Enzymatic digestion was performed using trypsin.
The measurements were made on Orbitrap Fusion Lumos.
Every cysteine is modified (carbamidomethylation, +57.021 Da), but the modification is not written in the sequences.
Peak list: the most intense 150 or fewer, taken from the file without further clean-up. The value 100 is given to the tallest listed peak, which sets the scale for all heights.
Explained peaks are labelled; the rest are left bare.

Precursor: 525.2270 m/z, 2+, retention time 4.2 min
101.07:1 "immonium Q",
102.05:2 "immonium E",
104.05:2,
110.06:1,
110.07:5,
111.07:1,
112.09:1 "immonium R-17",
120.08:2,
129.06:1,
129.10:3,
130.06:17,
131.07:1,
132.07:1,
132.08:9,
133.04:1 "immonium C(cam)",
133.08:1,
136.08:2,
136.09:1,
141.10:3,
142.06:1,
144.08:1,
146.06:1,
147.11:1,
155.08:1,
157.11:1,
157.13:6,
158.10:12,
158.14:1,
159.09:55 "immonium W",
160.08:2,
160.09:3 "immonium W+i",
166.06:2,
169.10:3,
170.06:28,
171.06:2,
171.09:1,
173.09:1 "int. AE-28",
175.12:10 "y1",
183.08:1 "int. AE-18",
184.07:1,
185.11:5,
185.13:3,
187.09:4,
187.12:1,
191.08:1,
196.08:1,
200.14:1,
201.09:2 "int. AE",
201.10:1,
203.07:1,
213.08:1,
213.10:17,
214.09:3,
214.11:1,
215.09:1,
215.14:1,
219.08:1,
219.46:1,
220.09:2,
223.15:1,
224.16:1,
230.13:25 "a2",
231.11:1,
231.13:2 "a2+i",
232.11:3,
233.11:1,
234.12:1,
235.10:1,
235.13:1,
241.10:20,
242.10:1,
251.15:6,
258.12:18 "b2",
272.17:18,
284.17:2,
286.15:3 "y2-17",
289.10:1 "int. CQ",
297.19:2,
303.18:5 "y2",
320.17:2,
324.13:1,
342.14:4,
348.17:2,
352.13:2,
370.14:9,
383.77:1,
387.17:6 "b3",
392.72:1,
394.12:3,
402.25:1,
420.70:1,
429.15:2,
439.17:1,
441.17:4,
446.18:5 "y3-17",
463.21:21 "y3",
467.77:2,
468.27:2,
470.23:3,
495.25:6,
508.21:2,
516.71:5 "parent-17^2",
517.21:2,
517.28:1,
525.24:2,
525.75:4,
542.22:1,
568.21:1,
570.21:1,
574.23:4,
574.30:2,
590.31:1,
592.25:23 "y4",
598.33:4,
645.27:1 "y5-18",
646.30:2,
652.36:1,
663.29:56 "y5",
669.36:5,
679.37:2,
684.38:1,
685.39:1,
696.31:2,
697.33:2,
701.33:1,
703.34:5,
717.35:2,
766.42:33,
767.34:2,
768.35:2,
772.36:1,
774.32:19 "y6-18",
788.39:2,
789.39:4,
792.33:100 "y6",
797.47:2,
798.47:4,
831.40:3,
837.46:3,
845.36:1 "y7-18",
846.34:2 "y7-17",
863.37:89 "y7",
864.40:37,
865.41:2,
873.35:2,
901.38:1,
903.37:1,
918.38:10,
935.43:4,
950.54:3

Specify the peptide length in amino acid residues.
8 residues in total.

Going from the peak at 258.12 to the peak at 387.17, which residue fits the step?
Here the gap is 129.05, a match for glutamate (E) with its residue mass of 129.04.

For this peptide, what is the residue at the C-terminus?
Residue: arginine (R).

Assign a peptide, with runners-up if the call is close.
WAEAECQR 0.99